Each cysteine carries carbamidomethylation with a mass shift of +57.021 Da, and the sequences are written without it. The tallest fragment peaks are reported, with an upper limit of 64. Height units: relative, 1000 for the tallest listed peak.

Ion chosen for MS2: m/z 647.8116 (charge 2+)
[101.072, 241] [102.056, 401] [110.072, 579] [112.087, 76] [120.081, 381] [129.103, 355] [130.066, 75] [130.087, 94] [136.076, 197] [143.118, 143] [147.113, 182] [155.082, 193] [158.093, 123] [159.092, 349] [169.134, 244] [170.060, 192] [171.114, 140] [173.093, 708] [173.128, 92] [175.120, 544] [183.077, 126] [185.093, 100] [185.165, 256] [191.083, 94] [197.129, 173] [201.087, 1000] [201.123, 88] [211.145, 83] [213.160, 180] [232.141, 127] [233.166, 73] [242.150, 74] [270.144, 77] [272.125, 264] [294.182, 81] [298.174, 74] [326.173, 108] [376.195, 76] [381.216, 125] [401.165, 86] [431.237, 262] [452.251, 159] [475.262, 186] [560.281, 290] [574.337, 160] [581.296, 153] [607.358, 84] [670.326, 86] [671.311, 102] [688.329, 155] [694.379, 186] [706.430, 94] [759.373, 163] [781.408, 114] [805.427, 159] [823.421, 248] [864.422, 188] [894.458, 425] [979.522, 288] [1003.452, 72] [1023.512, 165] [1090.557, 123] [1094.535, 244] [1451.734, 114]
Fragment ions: 102.056: imm(E); 120.081: imm(F); 129.103: y1-H2O; 130.087: y1-NH3; 147.113: y1; 173.093: a2; 183.077: b2-H2O; 201.087: b2; 272.125: b3; 294.182: y2; 381.216: y3; 401.165: b4; 452.251: y4; 581.296: y5; 694.379: y6; 823.421: y7; 894.458: y8; 1094.535: y10
Ranking: {"AEAEAEIEASFK": "99%"}
Formula: C56H87N13O22
Theoretical neutral mass: 1293.6089 Da
Precursor mass error: -0.2 ppm
Share of listed intensity explained: 41%
Cleavages seen: 10 of 11
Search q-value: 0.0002
Neutral mass: 1293.609 Da
Residues whose order the peaks leave open: A1-E2

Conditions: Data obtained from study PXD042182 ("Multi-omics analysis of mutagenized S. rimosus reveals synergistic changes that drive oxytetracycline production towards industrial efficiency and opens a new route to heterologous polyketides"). The sample is from Streptomyces rimosus subsp. rimosus. Conditions of this sample: material: cells. Enzyme: trypsin. The mass spectrometer used for acquisition was Q Exactive HF. Fragments with a clear isotope pattern were recalculated as singly charged ions.